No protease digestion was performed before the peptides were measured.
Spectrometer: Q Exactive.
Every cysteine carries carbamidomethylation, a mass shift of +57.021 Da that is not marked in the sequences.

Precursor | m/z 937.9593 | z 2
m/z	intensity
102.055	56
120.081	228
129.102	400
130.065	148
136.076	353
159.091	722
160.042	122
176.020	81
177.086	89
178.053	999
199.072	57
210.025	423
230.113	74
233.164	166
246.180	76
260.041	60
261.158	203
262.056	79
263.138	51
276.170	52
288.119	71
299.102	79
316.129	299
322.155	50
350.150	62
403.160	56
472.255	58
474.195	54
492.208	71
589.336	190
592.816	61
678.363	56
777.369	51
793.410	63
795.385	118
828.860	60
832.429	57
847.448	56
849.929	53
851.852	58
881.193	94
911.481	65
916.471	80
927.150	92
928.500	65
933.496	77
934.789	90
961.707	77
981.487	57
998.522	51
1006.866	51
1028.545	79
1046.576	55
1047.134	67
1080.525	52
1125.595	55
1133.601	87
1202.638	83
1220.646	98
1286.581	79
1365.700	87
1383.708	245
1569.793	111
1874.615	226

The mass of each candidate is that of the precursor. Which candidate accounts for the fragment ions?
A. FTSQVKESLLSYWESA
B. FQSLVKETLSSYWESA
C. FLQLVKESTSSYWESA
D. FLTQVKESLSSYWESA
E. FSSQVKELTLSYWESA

The answer is D. Looking at matched b and y ions, we get 7 for A, 9 for B, 9 for C, 12 for D and 7 for E.

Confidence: 0.99
Assignments: immonium W at 159.09, immonium Y at 136.08, b12 at 1383.71, immonium F at 120.08, b2 at 261.16, b5 at 589.34, a2 at 233.16, b13 at 1569.79, b11 at 1220.65, y2 at 177.09, b10 at 1133.60, b12-H2O at 1365.70, b11-H2O at 1202.64, b8-NH3 at 916.47, y11 at 1286.58, b8 at 933.50, y3-H2O at 288.12, y4 at 492.21, b4-H2O at 472.26, immonium E at 102.06, int(WES) at 403.16, b9 at 1046.58, y4-H2O at 474.20, b14++ at 849.93